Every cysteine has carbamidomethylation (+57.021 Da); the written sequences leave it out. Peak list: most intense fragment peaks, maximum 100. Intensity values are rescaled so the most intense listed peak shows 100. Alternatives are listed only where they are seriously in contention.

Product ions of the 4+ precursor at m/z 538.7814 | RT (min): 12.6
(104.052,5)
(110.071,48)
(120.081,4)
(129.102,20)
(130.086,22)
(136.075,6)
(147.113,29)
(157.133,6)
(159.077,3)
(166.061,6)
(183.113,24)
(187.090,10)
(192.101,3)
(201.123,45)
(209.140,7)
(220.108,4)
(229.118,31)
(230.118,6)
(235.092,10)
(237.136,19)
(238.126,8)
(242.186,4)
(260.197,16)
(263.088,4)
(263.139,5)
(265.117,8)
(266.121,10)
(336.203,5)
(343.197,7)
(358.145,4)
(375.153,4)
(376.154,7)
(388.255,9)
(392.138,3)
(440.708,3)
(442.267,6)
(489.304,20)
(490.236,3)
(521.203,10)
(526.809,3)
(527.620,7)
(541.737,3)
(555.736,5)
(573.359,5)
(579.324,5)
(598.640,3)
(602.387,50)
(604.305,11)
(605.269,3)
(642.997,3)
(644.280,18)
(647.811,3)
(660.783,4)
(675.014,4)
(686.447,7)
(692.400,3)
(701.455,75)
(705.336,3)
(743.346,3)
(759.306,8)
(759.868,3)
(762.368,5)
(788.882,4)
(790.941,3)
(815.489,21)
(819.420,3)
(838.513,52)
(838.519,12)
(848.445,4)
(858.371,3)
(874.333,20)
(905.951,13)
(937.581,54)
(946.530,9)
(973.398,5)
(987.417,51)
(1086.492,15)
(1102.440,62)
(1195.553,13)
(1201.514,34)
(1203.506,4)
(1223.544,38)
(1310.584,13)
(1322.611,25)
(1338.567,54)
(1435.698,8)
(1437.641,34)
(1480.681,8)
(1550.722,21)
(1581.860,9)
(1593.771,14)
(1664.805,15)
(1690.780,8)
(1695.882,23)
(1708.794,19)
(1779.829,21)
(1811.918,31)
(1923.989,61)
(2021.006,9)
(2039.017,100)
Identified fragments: 147.113 y_1 +K; 260.197 y_2 +L; 388.255 y_4 +GA; 489.304 y_5 +T; 602.387 y_6 +I; 701.455 y_7 +V; 838.513 y_8 +H; 937.581 y_9 +V; 526.809 y_10++ +D; 527.620 y_14+++; 1695.882 y_15 +D; 848.445 y_15++; 905.951 y_16++ +D; 604.305 y_16+++; 1923.989 y_17 +L; 2039.017 y_18 +D; 229.118 b_2 +LD; 1550.722 b_13; 129.102 y_1-H2O; 130.086 y_1-NH3; 242.186 y_2-H2O; 2021.006 y_18-H2O; 201.123 a_2; 159.077 internal TG; 209.140 internal VH-CO; 237.136 internal VH; 336.203 internal VHV; 343.197 internal ITGA; 110.071 imm. H
ID: LDLDDGRWEDVHVITGALK [firm, 99%]
PTMs: none
Order taken from the database: G6-E9, G16-A17

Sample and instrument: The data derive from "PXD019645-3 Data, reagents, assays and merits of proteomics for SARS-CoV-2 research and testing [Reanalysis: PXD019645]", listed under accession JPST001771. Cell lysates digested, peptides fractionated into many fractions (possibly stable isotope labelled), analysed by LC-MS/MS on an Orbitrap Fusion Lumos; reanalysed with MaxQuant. Recorded for this sample: material: cells. The digesting enzyme was trypsin. Spectra from Orbitrap Fusion Lumos.